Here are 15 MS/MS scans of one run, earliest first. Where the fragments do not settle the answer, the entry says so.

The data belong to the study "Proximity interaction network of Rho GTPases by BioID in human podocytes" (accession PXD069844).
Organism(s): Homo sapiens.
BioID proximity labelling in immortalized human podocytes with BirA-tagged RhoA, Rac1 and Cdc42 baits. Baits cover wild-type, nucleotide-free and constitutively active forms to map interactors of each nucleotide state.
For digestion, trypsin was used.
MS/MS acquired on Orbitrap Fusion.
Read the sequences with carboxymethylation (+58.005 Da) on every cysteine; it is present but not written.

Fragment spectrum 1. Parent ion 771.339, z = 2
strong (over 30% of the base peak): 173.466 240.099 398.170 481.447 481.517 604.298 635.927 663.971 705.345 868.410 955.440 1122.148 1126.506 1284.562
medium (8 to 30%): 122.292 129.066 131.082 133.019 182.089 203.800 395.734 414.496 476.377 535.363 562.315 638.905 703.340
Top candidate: EQGTGNSYTDTSGPK
Probability correct: 0.90
Molecular formula: C62H96N18O28 | Calculated monoisotopic mass: 1540.6641 Da | Species: Homo sapiens
Fragment ions: 240.099 [b(2)-H2O]; 398.170 [b(4)-H2O]; 604.298 [y(6)]; 705.345 [y(7)]; 868.410 [y(8)]; 955.440 [y(9)]; 1126.506 [y(11)]

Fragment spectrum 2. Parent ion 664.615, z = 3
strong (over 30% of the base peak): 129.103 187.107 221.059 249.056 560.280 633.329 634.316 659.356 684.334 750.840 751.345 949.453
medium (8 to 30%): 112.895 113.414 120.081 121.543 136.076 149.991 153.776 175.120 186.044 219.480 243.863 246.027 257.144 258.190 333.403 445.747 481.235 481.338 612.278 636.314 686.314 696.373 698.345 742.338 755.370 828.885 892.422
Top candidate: SCSGVEFSTSGHAYTDTGK
Probability correct: 0.90
Molecular formula: C82H122N22O34S | Calculated monoisotopic mass: 1990.8214 Da | Species: Homo sapiens
Fragment ions: 120.081 [imm(F)]; 129.103 [y(1)-H2O]; 136.076 [imm(Y)]; 187.107 [y(2)-NH3]; 221.059 [a(2)]; 249.056 [b(2)]; 684.334 [y(6)]; 686.314 [y(13)(2+)]; 750.840 [y(14)(2+)]; 751.345 [y(14)(2+) 13C]; 755.370 [y(7)]; 828.885 [y(16)(2+)]; 892.422 [y(8)]; 949.453 [y(9)]

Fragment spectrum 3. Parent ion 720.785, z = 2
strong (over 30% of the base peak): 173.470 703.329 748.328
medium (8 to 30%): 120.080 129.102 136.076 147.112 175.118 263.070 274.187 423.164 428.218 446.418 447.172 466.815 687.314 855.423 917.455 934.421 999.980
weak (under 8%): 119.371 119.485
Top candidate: DM[+15.9949]EDSVPLDCSR
Probability correct: 0.90
Molecular formula: C55H89N15O26S2 | Calculated monoisotopic mass: 1439.5545 Da | Species: Homo sapiens
Fragment ions: 175.118 [y(1)]; 263.070 [b(2)]; 423.164 [y(3)]; 748.328 [y(6)]; 934.421 [y(8)]

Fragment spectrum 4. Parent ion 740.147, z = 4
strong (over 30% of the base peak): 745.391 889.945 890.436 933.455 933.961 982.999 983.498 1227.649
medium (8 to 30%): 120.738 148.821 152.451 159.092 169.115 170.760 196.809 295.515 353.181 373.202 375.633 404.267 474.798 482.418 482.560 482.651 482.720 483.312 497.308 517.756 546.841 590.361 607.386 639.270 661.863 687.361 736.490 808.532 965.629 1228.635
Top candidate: RKPLLQAWVSPSETHPVSAQPGAGTGSAK
Probability correct: 0.90
Molecular formula: C130H209N39O40 | Calculated monoisotopic mass: 2956.5519 Da | Species: Homo sapiens
Fragment ions: 159.092 [imm(W)]; 373.202 [y(9)(2+)]; 404.267 [b(7)(2+)]; 497.308 [b(8)(2+)]; 546.841 [b(9)(2+)]; 590.361 [b(10)(2+)]; 736.490 [b(6)]; 745.391 [y(9)]; 889.945 [y(19)(2+)]; 933.455 [y(20)(2+)]; 933.961 [y(20)(2+) 13C]; 982.999 [y(21)(2+)]; 983.498 [y(21)(2+) 13C]; 1227.649 [y(14)]

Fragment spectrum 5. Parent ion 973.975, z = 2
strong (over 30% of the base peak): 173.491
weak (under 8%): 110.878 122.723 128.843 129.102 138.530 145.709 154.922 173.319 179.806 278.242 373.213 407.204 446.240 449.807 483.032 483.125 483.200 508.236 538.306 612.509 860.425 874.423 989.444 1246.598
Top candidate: ISHSLYSGIEGLDESPSR
Probability correct: 0.90
Molecular formula: C83H131N23O31 | Calculated monoisotopic mass: 1945.9381 Da | Species: Homo sapiens
Fragment ions: 407.204 [b(4)-H2O]; 446.240 [y(4)]; 538.306 [b(5)]; 860.425 [y(8)]; 989.444 [y(9)]; 1246.598 [y(12)]

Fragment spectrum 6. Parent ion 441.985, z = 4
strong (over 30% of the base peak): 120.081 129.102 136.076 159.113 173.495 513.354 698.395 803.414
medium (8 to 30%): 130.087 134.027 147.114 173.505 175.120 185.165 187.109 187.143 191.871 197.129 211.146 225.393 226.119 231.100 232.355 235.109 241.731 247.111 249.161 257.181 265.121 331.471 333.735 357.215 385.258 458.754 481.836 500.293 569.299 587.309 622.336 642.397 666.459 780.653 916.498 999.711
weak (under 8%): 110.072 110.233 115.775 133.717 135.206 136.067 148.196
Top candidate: VDKITEYLCEPLRK
Probability correct: 0.90
Molecular formula: C78H129N19O25S | Calculated monoisotopic mass: 1763.9128 Da
Fragment ions: 129.102 [y(1)-H2O]; 130.087 [y(1)-NH3]; 136.076 [imm(Y)]; 147.114 [y(1)]; 187.109 [a(2)]; 257.181 [y(4)(2+)]; 357.215 [DKI internal]; 458.754 [y(7)(2+)]; 513.354 [y(4)]; 642.397 [y(5)]; 803.414 [y(6)]; 916.498 [y(7)]

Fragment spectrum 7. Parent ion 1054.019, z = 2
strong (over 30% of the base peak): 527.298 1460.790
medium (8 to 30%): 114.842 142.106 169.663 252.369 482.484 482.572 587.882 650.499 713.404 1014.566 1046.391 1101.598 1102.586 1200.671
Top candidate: TSASEGNPYVSSTLSVPASPR
Probability correct: 0.90
Molecular formula: C89H143N25O34 | Calculated monoisotopic mass: 2106.0229 Da | Species: Homo sapiens
Fragment ions: 527.298 [y(5)]; 713.404 [y(7)]; 1014.566 [y(10)]; 1101.598 [y(11)]; 1200.671 [y(12)]; 1460.790 [y(14)]

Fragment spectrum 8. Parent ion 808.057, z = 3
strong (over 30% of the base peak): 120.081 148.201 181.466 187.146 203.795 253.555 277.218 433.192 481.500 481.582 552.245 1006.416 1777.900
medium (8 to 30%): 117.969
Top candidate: LQELNAHIVVSDPEDITDCPR
Probability correct: 0.60
Fragment ions: 433.192 [y(3)]; 552.245 [y(9)(2+)]; 1006.416 [y(8)]

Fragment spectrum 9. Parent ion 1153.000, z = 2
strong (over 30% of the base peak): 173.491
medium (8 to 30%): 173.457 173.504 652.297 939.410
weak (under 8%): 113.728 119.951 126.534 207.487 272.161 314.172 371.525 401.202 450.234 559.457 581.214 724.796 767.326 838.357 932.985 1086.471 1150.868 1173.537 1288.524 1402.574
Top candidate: SALEAESESLDSFTADSDSTSR
Probability correct: 0.90
Molecular formula: C92H145N25O44 | Calculated monoisotopic mass: 2303.9877 Da | Species: Homo sapiens
Fragment ions: 272.161 [b(3)]; 314.172 [ALE internal]; 401.202 [b(4)]; 450.234 [y(4)]; 652.297 [y(6)]; 767.326 [y(7)]; 838.357 [y(8)]; 939.410 [y(9)]; 1086.471 [y(10)]; 1288.524 [y(12)]

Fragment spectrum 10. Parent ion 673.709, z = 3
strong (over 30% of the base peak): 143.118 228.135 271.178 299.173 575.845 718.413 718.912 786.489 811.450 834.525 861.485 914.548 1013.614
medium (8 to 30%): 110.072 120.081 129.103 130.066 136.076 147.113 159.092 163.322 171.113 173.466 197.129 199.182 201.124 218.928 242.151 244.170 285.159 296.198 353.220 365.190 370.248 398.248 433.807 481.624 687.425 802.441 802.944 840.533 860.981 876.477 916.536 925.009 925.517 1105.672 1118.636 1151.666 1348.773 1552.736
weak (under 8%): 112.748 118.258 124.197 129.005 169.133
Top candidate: GLGAVWSPTHVQVTVLQAR
Probability correct: 0.99
Molecular formula: C91H147N27O25 | Calculated monoisotopic mass: 2018.1061 Da | Species: Homo sapiens
Fragment ions: 110.072 [imm(H)]; 143.118 [a(2)]; 159.092 [imm(W)]; 171.113 [b(2)]; 201.124 [VT internal]; 228.135 [b(3)]; 242.151 [LQ internal]; 271.178 [a(4)]; 299.173 [b(4)]; 575.845 [y(10)(2+)]; 687.425 [y(6)]; 718.413 [y(13)(2+)]; 718.912 [y(13)(2+) 13C]; 786.489 [y(7)]; 802.441 [y(14)-H2O(2+)]; 802.944 [y(14)-NH3(2+)]; 811.450 [y(14)(2+)]; 860.981 [y(15)(2+)]; 861.485 [y(15)(2+) 13C]; 914.548 [y(8)]; 925.009 [y(17)(2+)]; 925.517 [y(17)(2+) 13C]; 1013.614 [y(9)]; 1348.773 [y(12)]

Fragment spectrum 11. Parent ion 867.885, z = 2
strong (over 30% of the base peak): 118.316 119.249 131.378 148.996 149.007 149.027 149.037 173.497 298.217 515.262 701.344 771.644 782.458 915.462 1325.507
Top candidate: DSLEDCVTIWGPEGR
Probability correct: 0.60
Fragment ions: 515.262 [y(5)]; 701.344 [y(6)]; 915.462 [y(8)]

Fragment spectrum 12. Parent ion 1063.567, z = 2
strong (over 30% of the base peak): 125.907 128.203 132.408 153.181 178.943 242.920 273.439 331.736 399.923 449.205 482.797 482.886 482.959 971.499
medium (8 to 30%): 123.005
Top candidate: TLSLSGNQLGALPPQLCSLR
Probability correct: 0.60
Fragment ions: 971.499 [b(10)]

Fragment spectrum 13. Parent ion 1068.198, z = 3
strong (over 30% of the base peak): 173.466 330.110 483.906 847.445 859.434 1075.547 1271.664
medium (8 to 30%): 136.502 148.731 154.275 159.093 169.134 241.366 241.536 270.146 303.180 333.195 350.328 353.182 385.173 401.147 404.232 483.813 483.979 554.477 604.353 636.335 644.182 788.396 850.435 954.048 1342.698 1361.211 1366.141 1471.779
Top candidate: ELQGLATNQPFFWEAQAPVSTVEQLDQR
Probability correct: 0.60
Fragment ions: 159.093 [imm(W)]; 303.180 [y(2)]; 353.182 [b(3)-H2O]; 636.335 [y(11)(2+)]; 788.396 [y(6)]; 1075.547 [y(9)]; 1271.664 [y(11)]; 1342.698 [y(12)]

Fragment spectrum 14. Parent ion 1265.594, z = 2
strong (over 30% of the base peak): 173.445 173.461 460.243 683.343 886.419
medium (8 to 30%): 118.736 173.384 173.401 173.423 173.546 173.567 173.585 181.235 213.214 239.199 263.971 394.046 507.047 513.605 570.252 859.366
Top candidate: [-17.0265]-QGSSLNLFEDVQITEPEAEPESK
Probability correct: 0.60
Fragment ions: 460.243 [y(4)]; 570.252 [b(6)]; 683.343 [b(7)]; 886.419 [y(8)]

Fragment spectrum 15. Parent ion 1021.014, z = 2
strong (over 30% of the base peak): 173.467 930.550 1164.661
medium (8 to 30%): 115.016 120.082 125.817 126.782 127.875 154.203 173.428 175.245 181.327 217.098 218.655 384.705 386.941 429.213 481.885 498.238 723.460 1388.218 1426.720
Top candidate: [-17.0265]-QGIFSVTCPHPDIFLVAR
Probability correct: 0.60
Fragment ions: 120.082 [imm(F)]; 429.213 [b(4)]; 498.238 [b(5)-H2O]; 930.550 [y(8)]; 1164.661 [y(10)]; 1426.720 [y(12)]